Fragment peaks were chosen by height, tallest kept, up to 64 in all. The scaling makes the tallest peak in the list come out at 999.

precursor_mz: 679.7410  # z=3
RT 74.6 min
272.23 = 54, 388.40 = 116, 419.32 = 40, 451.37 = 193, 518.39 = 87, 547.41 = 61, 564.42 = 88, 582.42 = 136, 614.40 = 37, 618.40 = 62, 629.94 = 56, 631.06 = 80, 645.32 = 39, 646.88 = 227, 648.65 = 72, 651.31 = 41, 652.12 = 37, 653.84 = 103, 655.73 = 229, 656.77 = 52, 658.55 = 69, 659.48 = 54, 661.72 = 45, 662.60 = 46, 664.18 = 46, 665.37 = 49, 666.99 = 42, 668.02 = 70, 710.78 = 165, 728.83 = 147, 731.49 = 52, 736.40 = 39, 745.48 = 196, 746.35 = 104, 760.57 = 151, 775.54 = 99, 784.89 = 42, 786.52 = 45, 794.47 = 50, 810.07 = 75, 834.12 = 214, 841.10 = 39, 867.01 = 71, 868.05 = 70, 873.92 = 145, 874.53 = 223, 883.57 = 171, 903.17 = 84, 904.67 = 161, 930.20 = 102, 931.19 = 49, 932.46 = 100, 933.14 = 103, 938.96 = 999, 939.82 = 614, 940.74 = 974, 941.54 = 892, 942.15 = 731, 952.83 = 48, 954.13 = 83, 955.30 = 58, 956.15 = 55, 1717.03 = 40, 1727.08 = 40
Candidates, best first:
  (tmtpro)-NQALK(tmtpro)EAGVFVPR (99%)
PTMs: a TMTpro tag on the N-terminus and a TMTpro tag on K5
Elemental formula: C80[13C]14H155N21[15N]4O24
Theoretical neutral mass: 2036.2028 Da
Mass error: -0.8 ppm
Cleavages seen: 10 of 12
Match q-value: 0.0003
Source protein: ATP-citrate synthase (ACLY, P53396)
Observed mass: 2036.201 Da
Labelled peaks: 272.23 is y2; 518.39 is y4; 745.48 is y7; 874.53 is y8; 653.84 is y9^2+; 810.07 is y12^2+; 419.32 is b1; 547.41 is b2; 618.40 is b3; 731.49 is b4; 582.42 is b5^2+; 646.88 is b6^2+; 760.57 is b9^2+; 834.12 is b10^2+; 883.57 is b11^2+; 932.46 is b12^2+; 710.78 is y10^2+ or b8^2+; 746.35 is y7 13C

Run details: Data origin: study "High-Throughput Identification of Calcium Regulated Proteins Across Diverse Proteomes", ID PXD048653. The analysed material came from Homo sapiens. The sample: strain: HEK293T; material: cell lysate, soluble fraction after heating; treatment: thermal gradient 42-62 °C (PISA); fraction: 2. The sample was digested using trypsin. Mass spectrometer: Orbitrap Eclipse. Fragmentation method: CID. Low-resolution MS/MS; allow 0.5 m/z on fragment masses.